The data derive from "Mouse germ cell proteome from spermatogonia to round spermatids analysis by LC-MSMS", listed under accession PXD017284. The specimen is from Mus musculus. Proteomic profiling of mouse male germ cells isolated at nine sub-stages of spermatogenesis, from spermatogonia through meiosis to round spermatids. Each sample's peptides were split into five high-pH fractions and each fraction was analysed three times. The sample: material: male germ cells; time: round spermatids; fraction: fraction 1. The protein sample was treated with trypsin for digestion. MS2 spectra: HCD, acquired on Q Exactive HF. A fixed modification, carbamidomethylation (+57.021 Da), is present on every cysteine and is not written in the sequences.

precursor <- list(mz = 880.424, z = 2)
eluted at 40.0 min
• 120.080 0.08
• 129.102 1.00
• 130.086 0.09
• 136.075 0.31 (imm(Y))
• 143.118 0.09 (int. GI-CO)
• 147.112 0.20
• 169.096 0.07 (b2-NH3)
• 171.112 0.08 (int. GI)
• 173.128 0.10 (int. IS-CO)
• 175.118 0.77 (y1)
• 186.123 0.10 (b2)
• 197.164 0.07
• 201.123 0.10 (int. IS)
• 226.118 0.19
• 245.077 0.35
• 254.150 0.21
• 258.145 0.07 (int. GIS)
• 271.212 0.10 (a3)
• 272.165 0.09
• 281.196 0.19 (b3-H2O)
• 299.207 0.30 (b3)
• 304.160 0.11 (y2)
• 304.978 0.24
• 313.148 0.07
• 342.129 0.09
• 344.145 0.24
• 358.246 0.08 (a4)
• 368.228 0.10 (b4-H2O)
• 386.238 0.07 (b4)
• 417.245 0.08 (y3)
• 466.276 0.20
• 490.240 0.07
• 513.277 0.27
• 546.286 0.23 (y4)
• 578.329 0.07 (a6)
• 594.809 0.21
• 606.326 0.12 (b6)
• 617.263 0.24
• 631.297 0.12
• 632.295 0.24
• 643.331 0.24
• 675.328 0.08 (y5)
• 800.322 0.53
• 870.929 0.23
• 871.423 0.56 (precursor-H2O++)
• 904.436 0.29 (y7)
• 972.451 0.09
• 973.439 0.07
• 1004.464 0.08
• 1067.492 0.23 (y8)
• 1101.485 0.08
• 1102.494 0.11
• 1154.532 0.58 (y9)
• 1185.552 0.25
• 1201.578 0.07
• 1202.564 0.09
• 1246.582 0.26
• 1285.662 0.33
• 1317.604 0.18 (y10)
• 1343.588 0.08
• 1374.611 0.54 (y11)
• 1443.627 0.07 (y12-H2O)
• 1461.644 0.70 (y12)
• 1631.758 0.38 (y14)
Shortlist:
1. KGISGYSYTQEELER, probability 99%
Mods: none
Elemental formula: C76H118N20O28
Theoretical neutral mass: 1758.8424 Da
Matched intensity: 50%
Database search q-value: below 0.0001
Species: Mus musculus
Neutral mass: 1758.833 Da
Order taken from the database: T9-Q10